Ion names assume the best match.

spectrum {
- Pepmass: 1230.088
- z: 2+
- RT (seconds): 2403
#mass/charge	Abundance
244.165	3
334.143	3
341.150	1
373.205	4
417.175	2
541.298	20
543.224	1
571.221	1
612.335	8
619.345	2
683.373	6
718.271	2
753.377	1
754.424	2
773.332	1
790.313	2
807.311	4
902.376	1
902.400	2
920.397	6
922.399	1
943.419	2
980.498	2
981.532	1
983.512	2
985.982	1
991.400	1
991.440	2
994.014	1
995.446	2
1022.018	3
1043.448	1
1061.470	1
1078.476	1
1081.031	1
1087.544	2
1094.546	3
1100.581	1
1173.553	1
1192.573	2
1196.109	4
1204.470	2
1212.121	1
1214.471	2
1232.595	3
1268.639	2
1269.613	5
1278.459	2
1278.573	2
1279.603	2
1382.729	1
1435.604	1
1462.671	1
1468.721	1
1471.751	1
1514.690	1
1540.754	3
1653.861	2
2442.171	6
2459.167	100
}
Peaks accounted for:
244.165: y_2 +PK
373.205: y_3 +E
541.298: y_5 +PA
612.335: y_6 +A
683.373: y_7 +A
754.424: y_8 +A
980.498: y_10 +PE
1094.546: y_11 +N
1468.721: y_15
1022.018: y_21 2+
807.311: b_8
920.397: b_9 +L
991.440: b_10 +A
1078.476: b_11 +S
1278.573: b_13 +LS
718.271: b_7-H2O
902.400: b_9-H2O
1173.553: b_12-H2O
2459.167: precursor
Matches:
#1 TDAQ[Deamidated]GFDALASLSSNPEAAAPAEPK | 0.85
#2 something else | 0.15
Formula: C105H163N27O41
Intensity explained: 69%
Cleavages seen: 14 of 24
Protein: Small ribosomal subunit protein uS9 (rpsI, B8H554)
Protein positions: 2-26
Species: Caulobacter vibrioides
Stretches of unproven order: T1-Q4, G5-A8, L12-S13, P16-E17, P21-A22, P24-K25

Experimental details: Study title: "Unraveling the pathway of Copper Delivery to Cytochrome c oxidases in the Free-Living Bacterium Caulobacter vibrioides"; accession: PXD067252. Taxonomy: Caulobacter vibrioides NA1000. The protein sample was treated with trypsin for digestion. The peptides were measured on timsTOF Pro.